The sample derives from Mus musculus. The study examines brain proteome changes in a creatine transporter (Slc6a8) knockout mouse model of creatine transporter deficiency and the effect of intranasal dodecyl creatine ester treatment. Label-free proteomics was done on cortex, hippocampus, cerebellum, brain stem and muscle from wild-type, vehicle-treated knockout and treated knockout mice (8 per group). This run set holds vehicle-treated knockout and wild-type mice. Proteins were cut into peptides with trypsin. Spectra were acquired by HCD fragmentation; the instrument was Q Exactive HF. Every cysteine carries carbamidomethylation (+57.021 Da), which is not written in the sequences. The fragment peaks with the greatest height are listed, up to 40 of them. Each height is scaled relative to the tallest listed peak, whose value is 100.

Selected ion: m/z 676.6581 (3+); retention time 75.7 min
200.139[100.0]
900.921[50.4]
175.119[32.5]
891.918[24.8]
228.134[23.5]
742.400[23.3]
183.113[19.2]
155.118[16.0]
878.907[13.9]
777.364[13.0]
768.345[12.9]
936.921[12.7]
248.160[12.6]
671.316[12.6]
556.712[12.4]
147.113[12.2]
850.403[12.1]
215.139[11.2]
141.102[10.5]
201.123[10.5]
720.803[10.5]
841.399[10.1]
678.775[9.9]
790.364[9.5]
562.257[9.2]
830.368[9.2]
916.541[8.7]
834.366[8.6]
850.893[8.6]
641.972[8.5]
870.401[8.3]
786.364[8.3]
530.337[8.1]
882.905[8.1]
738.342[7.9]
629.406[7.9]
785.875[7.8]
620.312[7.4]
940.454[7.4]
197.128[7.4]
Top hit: NLTEEMAGLDENIAKLTK with a calcium ion in place of two protons (+37.947 Da); the site is not settled
Certainty: 40%
Runners-up: anything else (prob. 60%)
Matched peaks: 147.113: y1 | 197.128: LT-H2O internal | 200.139: a2 | 215.139: LT internal | 228.134: b2 | 248.160: y2 | 620.312: y11++ | 777.364: y14-NH3++ | 785.875: y14++ | 834.366: b15++ | 841.399: y15-H2O++ | 850.403: y15++ | 891.918: y16-H2O++ | 900.921: y16++ | 916.541: y8